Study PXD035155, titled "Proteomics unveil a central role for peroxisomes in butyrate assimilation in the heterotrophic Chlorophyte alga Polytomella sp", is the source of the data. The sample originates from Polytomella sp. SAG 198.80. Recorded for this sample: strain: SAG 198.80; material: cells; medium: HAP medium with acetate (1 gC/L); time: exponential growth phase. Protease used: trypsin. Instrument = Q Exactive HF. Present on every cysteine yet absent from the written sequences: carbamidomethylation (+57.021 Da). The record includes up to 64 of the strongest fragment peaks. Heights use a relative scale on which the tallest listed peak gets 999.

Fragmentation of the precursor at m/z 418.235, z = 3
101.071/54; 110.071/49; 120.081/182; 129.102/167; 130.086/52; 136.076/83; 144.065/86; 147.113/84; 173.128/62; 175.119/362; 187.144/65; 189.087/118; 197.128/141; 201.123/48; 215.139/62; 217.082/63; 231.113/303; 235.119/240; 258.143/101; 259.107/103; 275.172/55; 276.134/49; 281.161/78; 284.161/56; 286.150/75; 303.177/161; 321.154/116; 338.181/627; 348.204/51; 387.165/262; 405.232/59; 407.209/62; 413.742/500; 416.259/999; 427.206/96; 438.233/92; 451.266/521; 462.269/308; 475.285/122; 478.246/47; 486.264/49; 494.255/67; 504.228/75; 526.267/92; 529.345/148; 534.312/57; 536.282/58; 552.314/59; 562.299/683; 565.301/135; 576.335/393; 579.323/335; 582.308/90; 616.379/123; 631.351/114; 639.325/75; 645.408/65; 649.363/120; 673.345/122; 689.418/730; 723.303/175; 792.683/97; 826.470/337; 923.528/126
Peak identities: 101.071 [imm. Q], 110.071 [imm. H], 129.102 [y1-H2O], 130.086 [y1-NH3], 147.113 [y1], 189.087 [a2], 217.082 [b2], 258.143 [y2-NH3], 275.172 [y2], 348.204 [internal IPH], 405.232 [y7-NH3^2], 413.742 [y7^2], 462.269 [y8^2], 475.285 [y4], 536.282 [internal PHLTS], 576.335 [y5], 649.363 [internal PHLTSL], 689.418 [y6], 826.470 [y7], 923.528 [y8]
Top candidate: DTIPHLTSLQK
Confidence in the match: near certain, 99%
Molecular formula: C55H93N15O18 | Calculated mass: 1251.6823 Da | Intensity explained: 32% | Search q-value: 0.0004 | Protein: glutaredoxin-dependent peroxiredoxin (PPAR00522_LOCUS1923, A0A7S0UQP9) | Protein positions: 49-59 | Measured neutral mass: 1251.683 Da | Residues the ladder does not order: D1-T2, S8-L9